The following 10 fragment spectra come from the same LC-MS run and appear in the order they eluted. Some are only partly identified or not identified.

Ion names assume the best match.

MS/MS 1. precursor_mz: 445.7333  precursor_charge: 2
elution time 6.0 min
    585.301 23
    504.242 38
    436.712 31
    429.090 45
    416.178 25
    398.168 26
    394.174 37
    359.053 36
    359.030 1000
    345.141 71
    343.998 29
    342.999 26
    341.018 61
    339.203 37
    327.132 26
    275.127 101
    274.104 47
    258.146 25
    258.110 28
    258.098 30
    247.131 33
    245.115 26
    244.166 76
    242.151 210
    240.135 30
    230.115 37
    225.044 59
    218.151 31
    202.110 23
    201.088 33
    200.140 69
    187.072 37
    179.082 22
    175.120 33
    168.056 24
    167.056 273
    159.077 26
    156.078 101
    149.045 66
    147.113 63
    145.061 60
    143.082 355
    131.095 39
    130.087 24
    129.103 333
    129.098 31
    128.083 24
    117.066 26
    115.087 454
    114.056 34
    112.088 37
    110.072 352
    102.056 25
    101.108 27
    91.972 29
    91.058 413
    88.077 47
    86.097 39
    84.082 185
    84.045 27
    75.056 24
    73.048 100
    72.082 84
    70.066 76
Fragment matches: no assignments
Putative peptide: no confident match

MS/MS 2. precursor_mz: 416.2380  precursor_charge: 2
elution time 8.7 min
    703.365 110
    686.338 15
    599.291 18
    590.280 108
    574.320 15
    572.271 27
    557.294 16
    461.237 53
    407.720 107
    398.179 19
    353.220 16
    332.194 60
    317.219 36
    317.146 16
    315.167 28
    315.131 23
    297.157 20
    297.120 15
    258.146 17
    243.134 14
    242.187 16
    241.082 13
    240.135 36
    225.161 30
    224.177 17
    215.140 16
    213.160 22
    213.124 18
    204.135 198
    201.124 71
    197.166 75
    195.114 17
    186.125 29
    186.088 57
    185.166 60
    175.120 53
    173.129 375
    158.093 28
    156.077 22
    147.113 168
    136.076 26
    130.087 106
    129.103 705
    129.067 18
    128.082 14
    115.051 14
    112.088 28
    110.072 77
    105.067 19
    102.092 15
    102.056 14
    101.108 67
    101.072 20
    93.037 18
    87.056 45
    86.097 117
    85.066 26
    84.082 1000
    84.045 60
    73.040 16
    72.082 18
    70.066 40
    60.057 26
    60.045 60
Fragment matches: 147.113 = y1 +K; 332.194 = y3 +GQ; 461.237 = y4 +E; 590.280 = y5 +E; 703.365 = y6 +L; 242.187 = b2 +KL; 557.294 = b5 +EEG; 129.103 = y1-H2O; 130.087 = y1-NH3; 258.146 = y2-NH3; 315.167 = y3-NH3; 572.271 = y5-H2O; 686.338 = y6-NH3; 224.177 = b2-H2O; 225.161 = b2-NH3; 353.220 = b3-H2O; 101.108 = a1; 407.720 = precursor-NH3++; 297.120 = internal-EGQ-H2O; 315.131 = internal-EGQ; 84.045 = imm E-H2O; 84.082 = imm K-NH3; 86.097 = imm L/I; 101.072 = imm Q; 102.056 = imm E
Putative peptide: KLEEGQK
Estimated probability: 0.99
Other possibilities: none found

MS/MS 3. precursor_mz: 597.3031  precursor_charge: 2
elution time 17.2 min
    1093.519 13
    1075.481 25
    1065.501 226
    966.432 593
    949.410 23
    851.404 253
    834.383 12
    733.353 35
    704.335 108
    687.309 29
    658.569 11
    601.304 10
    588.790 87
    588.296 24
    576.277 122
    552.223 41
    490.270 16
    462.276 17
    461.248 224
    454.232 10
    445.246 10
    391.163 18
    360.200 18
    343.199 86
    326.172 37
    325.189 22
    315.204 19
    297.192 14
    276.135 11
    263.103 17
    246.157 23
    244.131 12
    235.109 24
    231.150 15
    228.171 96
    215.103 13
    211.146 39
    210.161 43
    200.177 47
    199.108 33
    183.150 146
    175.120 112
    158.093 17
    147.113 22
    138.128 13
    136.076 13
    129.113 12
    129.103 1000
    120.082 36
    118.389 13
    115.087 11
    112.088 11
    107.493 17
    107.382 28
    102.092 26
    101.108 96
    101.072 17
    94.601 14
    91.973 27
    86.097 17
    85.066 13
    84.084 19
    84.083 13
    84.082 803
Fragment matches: 175.120 = y1 +R; 246.157 = y2 +A; 360.200 = y3 +N; 461.248 = y4 +T; 576.277 = y5 +D; 704.335 = y6 +Q; 851.404 = y7 +F; 966.432 = y8 +D; 1065.501 = y9 +V; 228.171 = b2 +KV; 343.199 = b3 +D; 490.270 = b4 +F; 733.353 = b6 +QD; 158.093 = y1-NH3; 687.309 = y6-NH3; 949.410 = y8-NH3; 210.161 = b2-H2O; 211.146 = b2-NH3; 325.189 = b3-H2O; 326.172 = b3-NH3; 601.304 = b5-NH3; 101.108 = a1; 200.177 = a2; 315.204 = a3; 462.276 = a4; 588.296 = precursor-H2O++; 588.790 = precursor-NH3++; 215.103 = internal-VD; 235.109 = internal-DF-CO; 263.103 = internal-DF; 276.135 = internal-FQ; 391.163 = internal-DFQ; 84.082 = imm K-NH3; 101.072 = imm Q; 112.088 = imm R-NH3; 120.082 = imm F; 129.113 = imm R
Putative peptide: KVDFQDTNAR
Estimated probability: 0.99
Other possibilities: none found

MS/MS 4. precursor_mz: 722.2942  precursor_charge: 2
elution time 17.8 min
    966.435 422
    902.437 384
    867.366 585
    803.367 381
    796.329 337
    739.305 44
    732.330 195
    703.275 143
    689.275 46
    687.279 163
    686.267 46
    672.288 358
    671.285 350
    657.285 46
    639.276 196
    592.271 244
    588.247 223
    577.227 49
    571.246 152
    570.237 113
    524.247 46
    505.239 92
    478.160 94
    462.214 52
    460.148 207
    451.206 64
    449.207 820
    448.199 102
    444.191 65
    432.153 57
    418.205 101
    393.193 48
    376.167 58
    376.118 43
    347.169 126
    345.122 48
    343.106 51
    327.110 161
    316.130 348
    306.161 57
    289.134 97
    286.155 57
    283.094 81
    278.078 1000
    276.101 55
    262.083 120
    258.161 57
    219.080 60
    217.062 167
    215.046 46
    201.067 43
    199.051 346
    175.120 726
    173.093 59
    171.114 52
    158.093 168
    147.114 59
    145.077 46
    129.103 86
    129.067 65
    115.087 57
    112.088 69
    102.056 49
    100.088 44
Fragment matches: no assignments
Putative peptide: unidentified

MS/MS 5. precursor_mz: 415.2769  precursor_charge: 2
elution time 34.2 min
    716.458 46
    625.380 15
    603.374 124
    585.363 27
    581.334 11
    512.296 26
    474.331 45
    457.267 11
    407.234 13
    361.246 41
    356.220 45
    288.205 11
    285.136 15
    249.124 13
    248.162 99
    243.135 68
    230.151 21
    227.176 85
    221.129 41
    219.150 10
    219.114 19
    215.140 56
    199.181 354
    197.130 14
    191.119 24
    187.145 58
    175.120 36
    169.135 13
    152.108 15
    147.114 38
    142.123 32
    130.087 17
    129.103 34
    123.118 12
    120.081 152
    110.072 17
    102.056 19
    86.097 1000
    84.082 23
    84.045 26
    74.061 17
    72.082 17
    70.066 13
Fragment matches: 147.114 = y1 +K; 248.162 = y2 +T; 361.246 = y3 +L; 474.331 = y4 +L; 603.374 = y5 +E; 716.458 = y6 +L; 227.176 = b2 +LL; 356.220 = b3 +E; 129.103 = y1-H2O; 130.087 = y1-NH3; 230.151 = y2-H2O; 585.363 = y5-H2O; 199.181 = a2; 187.145 = internal-LT-CO; 197.130 = internal-LT-H2O; 215.140 = internal-LT; 243.135 = internal-LE; 457.267 = internal-ELLT; 74.061 = imm T; 84.045 = imm E-H2O; 84.082 = imm K-NH3; 86.097 = imm L/I; 102.056 = imm E
Putative peptide: LLELLTK
Estimated probability: 0.98
Other possibilities: none found

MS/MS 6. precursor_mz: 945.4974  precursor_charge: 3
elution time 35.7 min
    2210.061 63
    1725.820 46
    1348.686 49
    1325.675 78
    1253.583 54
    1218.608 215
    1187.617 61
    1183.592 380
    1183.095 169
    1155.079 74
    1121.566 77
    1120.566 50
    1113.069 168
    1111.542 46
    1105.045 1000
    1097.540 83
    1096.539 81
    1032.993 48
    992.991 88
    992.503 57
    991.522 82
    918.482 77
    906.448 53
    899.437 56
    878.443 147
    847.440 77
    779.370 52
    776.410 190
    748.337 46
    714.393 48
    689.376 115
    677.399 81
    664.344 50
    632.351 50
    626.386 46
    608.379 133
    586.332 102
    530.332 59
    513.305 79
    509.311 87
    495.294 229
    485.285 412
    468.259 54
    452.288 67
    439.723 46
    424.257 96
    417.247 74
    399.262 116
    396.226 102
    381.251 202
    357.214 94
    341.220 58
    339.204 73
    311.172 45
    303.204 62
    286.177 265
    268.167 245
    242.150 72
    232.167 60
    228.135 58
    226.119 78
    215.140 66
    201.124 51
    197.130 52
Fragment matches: no assignments
Putative peptide: no reliable match

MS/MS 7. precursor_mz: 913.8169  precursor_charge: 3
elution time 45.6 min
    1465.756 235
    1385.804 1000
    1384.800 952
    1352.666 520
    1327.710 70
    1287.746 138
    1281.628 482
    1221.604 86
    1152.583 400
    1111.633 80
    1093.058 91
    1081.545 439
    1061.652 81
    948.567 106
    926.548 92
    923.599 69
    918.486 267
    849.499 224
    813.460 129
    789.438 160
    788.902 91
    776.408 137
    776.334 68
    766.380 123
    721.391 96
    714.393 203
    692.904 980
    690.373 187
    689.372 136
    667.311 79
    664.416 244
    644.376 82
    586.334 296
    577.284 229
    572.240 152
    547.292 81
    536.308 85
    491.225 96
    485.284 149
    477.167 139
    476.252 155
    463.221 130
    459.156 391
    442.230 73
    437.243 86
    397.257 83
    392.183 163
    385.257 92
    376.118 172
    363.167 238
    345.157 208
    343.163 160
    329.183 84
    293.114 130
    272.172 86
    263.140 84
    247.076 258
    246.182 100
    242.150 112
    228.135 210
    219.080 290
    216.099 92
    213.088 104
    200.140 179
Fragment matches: 397.257 = y3 +HLK; 664.416 = y6 +PAV; 849.499 = y8 +GQ; 948.567 = y9 +V; 1061.652 = y10 +L; 1287.746 = y12 +PE; 644.376 = y12++; 1384.800 = y13 +P; 692.904 = y13++; 247.076 = b2 +DM; 376.118 = b3 +E; 477.167 = b4 +T; 459.156 = b4-H2O; 572.240 = b5-H2O; 776.334 = b7-H2O; 219.080 = a2; 392.183 = internal-VYE; 437.243 = internal-PPEL; 463.221 = internal-AVYE; 536.308 = internal-PPELV; 1385.804 = y13 isotope
Putative peptide: DMETIGFAVYEVPPELVGQPAVHLK
Estimated probability: 0.90
Other possibilities: none found

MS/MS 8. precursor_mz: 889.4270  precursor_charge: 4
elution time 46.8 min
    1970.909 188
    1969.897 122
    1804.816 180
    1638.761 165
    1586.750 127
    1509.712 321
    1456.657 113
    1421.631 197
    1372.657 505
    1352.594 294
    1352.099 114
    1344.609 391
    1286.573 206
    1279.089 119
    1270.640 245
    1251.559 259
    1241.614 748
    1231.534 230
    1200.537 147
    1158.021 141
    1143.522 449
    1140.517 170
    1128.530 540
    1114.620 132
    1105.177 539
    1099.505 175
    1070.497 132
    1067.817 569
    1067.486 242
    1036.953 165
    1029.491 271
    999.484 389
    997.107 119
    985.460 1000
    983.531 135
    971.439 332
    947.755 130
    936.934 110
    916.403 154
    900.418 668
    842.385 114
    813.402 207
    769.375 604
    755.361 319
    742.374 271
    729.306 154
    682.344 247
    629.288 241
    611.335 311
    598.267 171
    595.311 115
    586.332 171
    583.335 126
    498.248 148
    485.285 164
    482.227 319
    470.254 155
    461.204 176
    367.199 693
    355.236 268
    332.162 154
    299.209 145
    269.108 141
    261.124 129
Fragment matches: no assignments
Putative peptide: unknown

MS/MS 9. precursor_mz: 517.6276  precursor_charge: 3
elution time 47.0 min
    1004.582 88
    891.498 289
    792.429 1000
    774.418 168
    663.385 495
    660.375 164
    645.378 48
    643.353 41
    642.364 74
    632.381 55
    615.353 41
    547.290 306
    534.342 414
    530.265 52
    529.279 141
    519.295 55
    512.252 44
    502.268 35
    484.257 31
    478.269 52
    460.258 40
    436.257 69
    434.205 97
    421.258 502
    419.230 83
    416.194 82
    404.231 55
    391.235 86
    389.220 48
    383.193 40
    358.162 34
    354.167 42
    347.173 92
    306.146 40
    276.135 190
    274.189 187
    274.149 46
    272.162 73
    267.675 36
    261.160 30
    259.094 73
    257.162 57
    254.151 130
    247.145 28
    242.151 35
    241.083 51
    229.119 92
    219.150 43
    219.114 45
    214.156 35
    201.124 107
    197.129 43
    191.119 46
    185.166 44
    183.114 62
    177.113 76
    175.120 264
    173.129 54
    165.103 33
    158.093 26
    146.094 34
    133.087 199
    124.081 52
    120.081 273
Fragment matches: 175.120 = y1 +R; 274.189 = y2 +V; 421.258 = y3 +F; 534.342 = y4 +L; 267.675 = y4++; 663.385 = y5 +E; 792.429 = y6 +E; 891.498 = y7 +V; 1004.582 = y8 +I; 201.124 = b2 +LS; 272.162 = b3 +A; 419.230 = b4 +F; 547.290 = b5 +Q; 660.375 = b6 +I; 158.093 = y1-NH3; 257.162 = y2-NH3; 404.231 = y3-NH3; 645.378 = y5-H2O; 774.418 = y6-H2O; 183.114 = b2-H2O; 254.151 = b3-H2O; 529.279 = b5-H2O; 530.265 = b5-NH3; 642.364 = b6-H2O; 643.353 = b6-NH3; 173.129 = a2; 391.235 = a4; 519.295 = a5; 632.381 = a6; 191.119 = internal-AF-CO; 214.156 = internal-QI-CO; 219.114 = internal-AF; 219.150 = internal-FV-CO; 229.119 = internal-VE; 241.083 = internal-EE-H2O; 242.151 = internal-QI; 247.145 = internal-FV; 259.094 = internal-EE; 261.160 = internal-LF; 276.135 = internal-FQ; 306.146 = internal-SAF; 347.173 = internal-AFQ; 358.162 = internal-VEE; 389.220 = internal-FQI; 434.205 = internal-SAFQ; 460.258 = internal-AFQI; 120.081 = imm F
Putative peptide: LSAFQIVEELFVR
Estimated probability: 0.99
Other possibilities: none found

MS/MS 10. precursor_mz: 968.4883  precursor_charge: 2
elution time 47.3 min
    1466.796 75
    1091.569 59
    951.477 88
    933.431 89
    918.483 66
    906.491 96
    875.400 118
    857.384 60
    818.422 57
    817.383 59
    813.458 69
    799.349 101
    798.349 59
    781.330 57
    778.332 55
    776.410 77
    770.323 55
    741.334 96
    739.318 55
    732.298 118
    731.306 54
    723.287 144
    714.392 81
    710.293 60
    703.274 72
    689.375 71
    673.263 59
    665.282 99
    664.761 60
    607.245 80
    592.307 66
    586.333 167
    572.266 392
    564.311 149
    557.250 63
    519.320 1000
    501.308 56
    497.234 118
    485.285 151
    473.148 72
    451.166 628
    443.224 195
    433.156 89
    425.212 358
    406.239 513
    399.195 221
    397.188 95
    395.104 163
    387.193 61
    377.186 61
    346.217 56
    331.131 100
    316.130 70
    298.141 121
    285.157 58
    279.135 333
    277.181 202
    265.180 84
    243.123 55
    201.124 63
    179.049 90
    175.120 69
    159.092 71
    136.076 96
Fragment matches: no assignments
Putative peptide: not identified

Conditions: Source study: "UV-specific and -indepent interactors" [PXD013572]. The sample under study is from Homo sapiens. The study defines how the transcription-coupled repair complex (CSB, CSA, UVSSA, TFIIH) assembles on DNA damage-stalled RNA polymerase II, using isogenic knockout U2OS cells. Label-free mass spectrometry of chromatin pull-downs identified UV-specific and UV-independent interactors of UVSSA, comparing UV-irradiated with mock-treated cells in four biological replicates. The runs here are all from UV-irradiated cells. Chromatin-enriched fractions, benzonase-solubilised, GFP-Trap pull-down 1 h after UV-C (20 J/m2) or mock; on-bead trypsin digestion, C18 StageTip desalting; EASY-nLC 1000 C18 nanoLC, Q Exactive positive-mode top-7 DDA, label-free quantification in MaxQuant. The sample: strain: U2OS Flp-In/T-REx; material: cells, chromatin-enriched fraction; treatment: UV-C irradiation; dose: 20 J/m2; time: 1 h after UV; medium: DMEM with 10% fetal bovine serum. Cleavage enzyme: trypsin. MS2 spectra: HCD, acquired on Q Exactive.